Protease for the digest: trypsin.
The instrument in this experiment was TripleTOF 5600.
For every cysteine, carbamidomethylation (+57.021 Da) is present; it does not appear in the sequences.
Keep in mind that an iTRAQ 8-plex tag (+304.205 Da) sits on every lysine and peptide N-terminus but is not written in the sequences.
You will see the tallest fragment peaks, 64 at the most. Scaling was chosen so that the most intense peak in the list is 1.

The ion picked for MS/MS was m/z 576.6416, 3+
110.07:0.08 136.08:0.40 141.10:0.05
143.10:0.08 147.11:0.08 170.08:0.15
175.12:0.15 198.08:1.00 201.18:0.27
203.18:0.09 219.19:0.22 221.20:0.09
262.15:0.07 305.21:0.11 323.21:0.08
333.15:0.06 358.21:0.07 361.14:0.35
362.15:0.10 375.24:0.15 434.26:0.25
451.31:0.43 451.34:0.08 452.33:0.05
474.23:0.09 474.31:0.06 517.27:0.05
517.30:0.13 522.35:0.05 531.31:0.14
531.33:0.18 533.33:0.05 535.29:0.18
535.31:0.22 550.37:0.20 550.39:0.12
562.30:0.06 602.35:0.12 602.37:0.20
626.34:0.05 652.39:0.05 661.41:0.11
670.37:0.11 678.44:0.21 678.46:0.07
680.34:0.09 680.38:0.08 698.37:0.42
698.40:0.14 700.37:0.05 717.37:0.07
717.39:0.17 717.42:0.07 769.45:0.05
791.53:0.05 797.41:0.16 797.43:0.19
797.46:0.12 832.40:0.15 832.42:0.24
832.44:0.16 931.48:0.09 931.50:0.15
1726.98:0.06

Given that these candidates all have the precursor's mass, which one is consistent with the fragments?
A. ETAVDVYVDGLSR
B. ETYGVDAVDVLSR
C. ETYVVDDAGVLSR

C, i.e. ETYVVDDAGVLSR. The counts of b and y ions that match are 5 for A, 7 for B and 13 for C.

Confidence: high, 99%
Interpreted peaks:
mz,ion
136.08,Imm-Y
175.12,y1+
262.15,y2+
305.21,intact tag
358.21,y3-NH3+
375.24,y3+
434.26,b1+
474.31,y4+
517.30,b2-H2O+
531.33,y5+
535.31,b2+
602.37,y6+
670.37,a3+
680.34,b3-H2O+
698.37,b3+
700.37,y7-NH3+
717.39,y7+
797.43,b4+
832.42,y8+
931.48,y9+